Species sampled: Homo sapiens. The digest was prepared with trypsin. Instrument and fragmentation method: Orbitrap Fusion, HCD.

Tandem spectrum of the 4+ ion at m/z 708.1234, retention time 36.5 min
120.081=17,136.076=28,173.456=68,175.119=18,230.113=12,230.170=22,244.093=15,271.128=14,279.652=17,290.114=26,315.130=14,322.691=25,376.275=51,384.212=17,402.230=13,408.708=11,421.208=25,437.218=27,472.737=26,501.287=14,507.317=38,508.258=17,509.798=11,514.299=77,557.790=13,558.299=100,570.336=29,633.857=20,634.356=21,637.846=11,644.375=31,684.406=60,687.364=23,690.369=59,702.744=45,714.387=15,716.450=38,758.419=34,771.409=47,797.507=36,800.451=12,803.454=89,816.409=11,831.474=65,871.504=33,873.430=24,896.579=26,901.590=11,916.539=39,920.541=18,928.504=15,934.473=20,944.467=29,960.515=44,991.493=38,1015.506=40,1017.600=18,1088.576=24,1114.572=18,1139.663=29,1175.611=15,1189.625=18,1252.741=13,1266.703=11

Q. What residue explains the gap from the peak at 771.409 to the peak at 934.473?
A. The separation is 163.064, consistent with tyrosine (Y) at residue mass 163.063.

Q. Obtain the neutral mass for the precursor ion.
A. The expression (m/z − 1.00728) × 4 evaluates to 2828.464 Da.

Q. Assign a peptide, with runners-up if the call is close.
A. [+229.1629]-AEAWEGAAVAQDLLALGYGGVPGAASR
Probability: 99%

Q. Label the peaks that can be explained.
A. 136.076 (imm(Y)) | 175.119 (y1+) | 230.113 (AAS internal) | 230.170 (intact tag) | 279.652 (y6++) | 315.130 (AQD internal) | 501.287 (b3+) | 558.299 (y6+) | 687.364 (b4+) | 714.387 (y8+) | 771.409 (y9+) | 816.409 (b5+) | 873.430 (b6+) | 934.473 (y10+) | 944.467 (b7+) | 991.493 (y11+) | 1015.506 (b8+) | 1114.572 (b9+) | 1175.611 (y13+)

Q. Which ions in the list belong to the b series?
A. b3, b4, b5, b6, b7, b8 and b9.

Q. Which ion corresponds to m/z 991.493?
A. For m/z 991.493, the assignment is y11+: the last 11 residues (GYGGVPGAASR), charge 1+.

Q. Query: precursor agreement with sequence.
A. Compared with the calculated m/z (708.1238), the error amounts to -0.5 ppm.